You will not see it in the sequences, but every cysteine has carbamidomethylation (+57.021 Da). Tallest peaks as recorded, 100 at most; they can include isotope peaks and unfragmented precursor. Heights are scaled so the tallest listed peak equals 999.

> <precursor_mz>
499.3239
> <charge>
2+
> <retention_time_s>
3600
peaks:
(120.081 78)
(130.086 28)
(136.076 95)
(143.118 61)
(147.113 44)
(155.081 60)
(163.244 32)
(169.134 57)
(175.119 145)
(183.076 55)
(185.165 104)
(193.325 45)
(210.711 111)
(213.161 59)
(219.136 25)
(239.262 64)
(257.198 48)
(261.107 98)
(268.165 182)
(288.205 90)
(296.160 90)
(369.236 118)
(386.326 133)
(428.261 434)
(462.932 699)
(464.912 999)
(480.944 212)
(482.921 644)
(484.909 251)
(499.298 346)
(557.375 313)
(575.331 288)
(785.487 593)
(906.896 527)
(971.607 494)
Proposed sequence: LVLDGVLLR
Estimated probability: 0.95
Modified residues: none
Chemical formula: C46H84N12O12
Error: +0.1 ppm
Intensity explained: 17%
Source protein: ABC transporter domain-containing protein (CHLRE_01g029900v5, A0A2K3E6M2)
Organism: Chlamydomonas reinhardtii
Residues the ladder does not order: L1-V2, L3-D4, G5-L7
Peak identities: y1 175.12, a2 185.17, b2 213.16, y2 288.21, y5 557.38, y7 785.49

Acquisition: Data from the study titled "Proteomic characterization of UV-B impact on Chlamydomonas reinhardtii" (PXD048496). Sample origin: Chlamydomonas reinhardtii. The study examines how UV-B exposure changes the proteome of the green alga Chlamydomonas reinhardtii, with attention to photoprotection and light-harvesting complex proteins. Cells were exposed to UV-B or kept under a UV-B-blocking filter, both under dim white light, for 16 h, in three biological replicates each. Conditions of this sample: material: cells, membrane-enriched pellet; treatment: UV-B; time: 16 h; medium: High Salt Medium. Protein cleavage by trypsin. Instrument = Q Exactive HF.